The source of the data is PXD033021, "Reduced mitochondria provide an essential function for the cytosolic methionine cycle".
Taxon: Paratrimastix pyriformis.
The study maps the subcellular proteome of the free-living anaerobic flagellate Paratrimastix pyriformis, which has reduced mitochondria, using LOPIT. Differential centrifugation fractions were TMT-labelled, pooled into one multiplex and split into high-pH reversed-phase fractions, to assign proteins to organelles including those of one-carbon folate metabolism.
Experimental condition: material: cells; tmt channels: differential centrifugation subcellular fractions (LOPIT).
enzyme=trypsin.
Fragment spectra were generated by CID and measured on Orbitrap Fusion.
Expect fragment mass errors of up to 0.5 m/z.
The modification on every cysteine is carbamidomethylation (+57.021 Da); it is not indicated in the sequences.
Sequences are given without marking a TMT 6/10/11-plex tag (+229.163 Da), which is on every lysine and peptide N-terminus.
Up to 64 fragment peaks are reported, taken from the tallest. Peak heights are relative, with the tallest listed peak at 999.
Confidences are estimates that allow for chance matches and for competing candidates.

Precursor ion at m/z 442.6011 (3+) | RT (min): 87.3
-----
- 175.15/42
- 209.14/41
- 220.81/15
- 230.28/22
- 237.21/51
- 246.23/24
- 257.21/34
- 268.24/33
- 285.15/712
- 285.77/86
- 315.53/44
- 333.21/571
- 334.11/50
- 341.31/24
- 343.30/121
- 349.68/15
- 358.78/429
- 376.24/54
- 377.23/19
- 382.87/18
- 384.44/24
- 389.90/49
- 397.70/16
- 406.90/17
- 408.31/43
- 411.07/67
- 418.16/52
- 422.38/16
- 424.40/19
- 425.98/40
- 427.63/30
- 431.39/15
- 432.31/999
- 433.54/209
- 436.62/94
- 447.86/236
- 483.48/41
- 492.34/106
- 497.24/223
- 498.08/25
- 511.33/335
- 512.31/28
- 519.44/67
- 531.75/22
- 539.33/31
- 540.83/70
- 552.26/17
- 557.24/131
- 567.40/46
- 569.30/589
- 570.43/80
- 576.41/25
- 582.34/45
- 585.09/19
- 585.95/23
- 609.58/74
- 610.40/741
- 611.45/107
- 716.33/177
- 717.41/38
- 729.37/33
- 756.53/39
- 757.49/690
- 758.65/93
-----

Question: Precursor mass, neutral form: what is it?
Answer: M = (m/z − 1.00728) × 3 = 1324.781 Da.

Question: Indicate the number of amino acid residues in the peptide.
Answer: The peptide is 10 residues long.

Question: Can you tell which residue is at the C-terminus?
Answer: R = arginine.

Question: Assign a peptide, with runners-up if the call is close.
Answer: IPAVFHVSAR (0.99)

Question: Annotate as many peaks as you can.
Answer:
y1: 175.15
y2: 246.23
y5++: 285.15
y3: 333.21
b1: 343.30
y6++: 358.78
y7++: 408.31
y4: 432.31
p-H2O+++: 436.62
b6++: 447.86
y9++: 492.34
b7++: 497.24
b3: 511.33
b3 isotope: 512.31
b8++: 540.83
y5: 569.30
y5 isotope: 570.43
b9++: 576.41
b4: 610.40
b4 isotope: 611.45
y6: 716.33
y6 isotope: 717.41
b5: 757.49
b5 isotope: 758.65

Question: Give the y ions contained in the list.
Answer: y1, y2, y3, y4, y5, y6, y7 and y9.

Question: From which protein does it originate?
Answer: pyruvate dehydrogenase (NADP(+)) (B0F472), residues 104 to 113; the same sequence is also encoded elsewhere (other genes: 1).

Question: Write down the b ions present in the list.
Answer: b1, b3, b4, b5, b6, b7, b8 and b9.

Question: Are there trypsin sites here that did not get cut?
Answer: Zero.